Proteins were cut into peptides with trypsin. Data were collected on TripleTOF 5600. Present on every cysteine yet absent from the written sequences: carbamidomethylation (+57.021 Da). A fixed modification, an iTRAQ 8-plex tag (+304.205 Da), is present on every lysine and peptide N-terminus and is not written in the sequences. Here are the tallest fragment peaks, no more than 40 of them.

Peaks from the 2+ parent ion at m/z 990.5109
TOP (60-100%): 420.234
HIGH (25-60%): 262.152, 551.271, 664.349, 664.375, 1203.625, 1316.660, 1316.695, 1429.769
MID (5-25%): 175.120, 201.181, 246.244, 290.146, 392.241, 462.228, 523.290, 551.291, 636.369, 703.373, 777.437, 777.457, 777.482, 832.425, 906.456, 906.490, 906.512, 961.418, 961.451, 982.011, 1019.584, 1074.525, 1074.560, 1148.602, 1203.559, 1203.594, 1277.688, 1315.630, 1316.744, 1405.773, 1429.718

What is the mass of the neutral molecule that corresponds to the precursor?
The expression (m/z − 1.00728) × 2 evaluates to 1979.007 Da.

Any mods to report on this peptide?
No, none to report.

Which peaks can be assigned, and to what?
175.120 = y(1)+ +R | 262.152 = y(2)+ +S | 462.228 = y(4)+ +AE | 703.373 = y(6)+ +QL | 832.425 = y(7)+ +E | 961.451 = y(8)+ +E | 1074.560 = y(9)+ +L | 1203.594 = y(10)+ +E | 1316.660 = y(11)+ +L | 1429.769 = y(12)+ +L | 420.234 = b(1)+ +D | 551.271 = b(2)+ +M | 664.375 = b(3)+ +L | 777.457 = b(4)+ +L | 906.490 = b(5)+ +E | 1019.584 = b(6)+ +L | 1148.602 = b(7)+ +E | 392.241 = a(1)+ | 523.290 = a(2)+ | 636.369 = a(3)+ | 982.011 = parent-NH3++

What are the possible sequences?
DMLLELEEQLAESR
Confidence in the match: very strong

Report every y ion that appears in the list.
y1, y2, y4, y6, y7, y8, y9, y10, y11 and y12.

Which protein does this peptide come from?
LRR binding FLII interacting protein 1 (LRRFIP1, A0ABI7WZS2), residues 357 to 370.